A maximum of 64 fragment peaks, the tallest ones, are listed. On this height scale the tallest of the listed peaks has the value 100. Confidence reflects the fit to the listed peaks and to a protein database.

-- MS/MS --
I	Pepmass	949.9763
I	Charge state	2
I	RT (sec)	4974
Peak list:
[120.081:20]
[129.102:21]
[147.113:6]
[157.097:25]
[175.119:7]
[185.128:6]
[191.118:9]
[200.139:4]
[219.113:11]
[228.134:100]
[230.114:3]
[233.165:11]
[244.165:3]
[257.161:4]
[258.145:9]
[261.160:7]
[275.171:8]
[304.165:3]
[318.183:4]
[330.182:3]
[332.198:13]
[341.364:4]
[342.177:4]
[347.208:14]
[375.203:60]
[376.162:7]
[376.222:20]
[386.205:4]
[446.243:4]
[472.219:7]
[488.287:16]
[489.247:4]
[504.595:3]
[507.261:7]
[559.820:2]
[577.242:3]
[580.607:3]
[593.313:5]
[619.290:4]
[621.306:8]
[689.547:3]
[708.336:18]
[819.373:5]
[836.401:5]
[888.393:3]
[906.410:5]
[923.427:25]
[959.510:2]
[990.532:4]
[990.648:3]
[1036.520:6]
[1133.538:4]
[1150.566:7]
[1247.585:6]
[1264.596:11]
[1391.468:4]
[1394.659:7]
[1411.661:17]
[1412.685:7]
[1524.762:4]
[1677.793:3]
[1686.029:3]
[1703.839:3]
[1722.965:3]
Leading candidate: (carb)-IAFIFNNLSQSNMTQK (very strong, 99%)
Modifications: carbamylation on the N-terminus | Molecular formula: C83H131N23O26S | Intensity explained: 82% | Bond coverage: 15 of 15 | From protein: CCR4-NOT transcription complex subunit 1 (CNOT1, A5YKK6) | Position in protein: 1099-1114 | Taxon: Homo sapiens | Neutral mass: 1897.938 Da | Residues whose order the peaks leave open: none
Peaks accounted for: 147.113 y1, 275.171 y2, 376.222 y3, 507.261 y4, 621.306 y5, 708.336 y6, 836.401 y7, 923.427 y8, 1036.520 y9, 1150.566 y10, 1264.596 y11, 1411.661 y12, 1524.762 y13, 157.097 b1, 228.134 b2, 375.203 b3, 488.287 b4, 257.161 y2-18, 258.145 y2-17, 489.247 y4-18, 819.373 y7-17, 906.410 y8-17, 1133.538 y10-17, 1247.585 y11-17, 959.510 b8-17, 129.102 a1, 200.139 a2, 347.208 a3, 191.118 int AF-28, 219.113 int AF, 230.114 int TQ, 233.165 int FI-28, 261.160 int FI, 332.198 int AFI, 342.177 int NNL, 376.162 int FNN, 120.081 imm F

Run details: The sample was obtained from Homo sapiens. The sample: clinical group: histologically normal; time: adult; material: monocytes; extract: basic reversed-phase peptide fractionation; method: basic reversed-phase fractionation, LTQ Orbitrap Elite; fraction: 07. The protein sample was treated with trypsin for digestion. Fragmentation was done with HCD.